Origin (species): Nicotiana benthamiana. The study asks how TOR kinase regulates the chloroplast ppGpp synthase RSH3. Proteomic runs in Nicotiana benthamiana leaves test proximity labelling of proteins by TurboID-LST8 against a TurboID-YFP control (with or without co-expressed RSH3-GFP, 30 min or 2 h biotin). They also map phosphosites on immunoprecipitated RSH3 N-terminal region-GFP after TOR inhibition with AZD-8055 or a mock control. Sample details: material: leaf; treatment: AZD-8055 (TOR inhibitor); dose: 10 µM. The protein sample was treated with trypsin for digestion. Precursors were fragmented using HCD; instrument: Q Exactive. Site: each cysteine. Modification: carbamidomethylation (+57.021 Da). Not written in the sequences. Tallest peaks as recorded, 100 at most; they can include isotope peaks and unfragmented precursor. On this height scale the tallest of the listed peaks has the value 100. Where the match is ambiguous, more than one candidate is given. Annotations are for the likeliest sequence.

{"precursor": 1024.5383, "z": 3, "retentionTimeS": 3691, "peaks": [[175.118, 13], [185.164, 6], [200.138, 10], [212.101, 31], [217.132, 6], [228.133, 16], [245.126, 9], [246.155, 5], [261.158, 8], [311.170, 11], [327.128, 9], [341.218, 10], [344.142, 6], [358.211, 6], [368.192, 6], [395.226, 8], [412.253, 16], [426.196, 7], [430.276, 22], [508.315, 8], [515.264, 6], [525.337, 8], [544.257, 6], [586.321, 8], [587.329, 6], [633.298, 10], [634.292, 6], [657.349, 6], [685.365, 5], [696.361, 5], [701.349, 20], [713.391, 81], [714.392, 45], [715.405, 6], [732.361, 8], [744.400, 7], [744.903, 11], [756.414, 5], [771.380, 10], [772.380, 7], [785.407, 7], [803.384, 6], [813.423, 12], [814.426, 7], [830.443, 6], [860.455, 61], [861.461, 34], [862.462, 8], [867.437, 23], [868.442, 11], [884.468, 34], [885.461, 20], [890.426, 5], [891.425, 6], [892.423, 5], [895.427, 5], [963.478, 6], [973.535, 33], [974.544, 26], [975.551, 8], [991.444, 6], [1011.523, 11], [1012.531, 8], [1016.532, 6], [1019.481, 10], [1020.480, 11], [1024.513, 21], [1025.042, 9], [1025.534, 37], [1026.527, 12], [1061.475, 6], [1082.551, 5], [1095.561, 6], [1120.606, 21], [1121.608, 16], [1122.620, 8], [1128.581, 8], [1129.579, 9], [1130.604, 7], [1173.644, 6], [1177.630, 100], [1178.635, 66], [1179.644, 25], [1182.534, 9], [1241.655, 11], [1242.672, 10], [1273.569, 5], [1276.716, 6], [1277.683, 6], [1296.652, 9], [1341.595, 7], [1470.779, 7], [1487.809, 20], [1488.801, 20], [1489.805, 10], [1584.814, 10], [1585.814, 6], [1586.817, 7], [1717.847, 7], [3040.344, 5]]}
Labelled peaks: y1 +R at 175.118, y2 +A at 246.155, y4 +AI at 430.276, y7 +PAD at 713.391, y8 +F at 860.455, y9 +L at 973.535, y10 +F at 1120.606, y11 +G at 1177.630, y12 +V at 1276.716, y14 +PN at 1487.809, y14^2+ at 744.400, y16 +DD at 1717.847, b2 +QV at 228.133, b3 +I at 341.218, b4 +A at 412.253, b5 +L at 525.337, b6 +C at 685.365, b7 +Q at 813.423, b8 +A at 884.468, b10 +PF at 1128.581, b11 +L at 1241.655, b14 +LDD at 1584.814, y7-NH3 at 696.361, y14-NH3 at 1470.779, b4-NH3 at 395.226, b5-NH3 at 508.315, b8-NH3 at 867.437, a2 at 200.138, internal PN at 212.101, internal PF-CO at 217.132, internal PF at 245.126, internal FL at 261.158, internal PNV at 311.170, internal DPN at 327.128, internal LDD at 344.142, internal PFL at 358.211, internal PNVG at 368.192, internal DPNV at 426.196, internal PFLLD at 586.321, internal PFLLDD at 701.349, internal PFLLD isotope at 587.329, y7 isotope at 714.392, y14^2+ isotope at 744.903, b7 isotope at 814.426, y8 isotope at 861.461, y8 2nd isotope at 862.462, b8-NH3 isotope at 868.442, y9 isotope at 974.544, y9 2nd isotope at 975.551, y10 isotope at 1121.608, y10 2nd isotope at 1122.620, b10 isotope at 1129.579, y11 isotope at 1178.635, y11 2nd isotope at 1179.644, y14 isotope at 1488.801, y14 2nd isotope at 1489.805, b14 isotope at 1585.814, b14 2nd isotope at 1586.817
ID: QVIALCQAPFLLDDPNVGFLFPADAIAR
Estimated confidence: very high
Alternative assignments: -
Theoretical neutral mass: 3070.5950 Da
Precursor error: -0.6 ppm
Cleavages seen: 20 of 27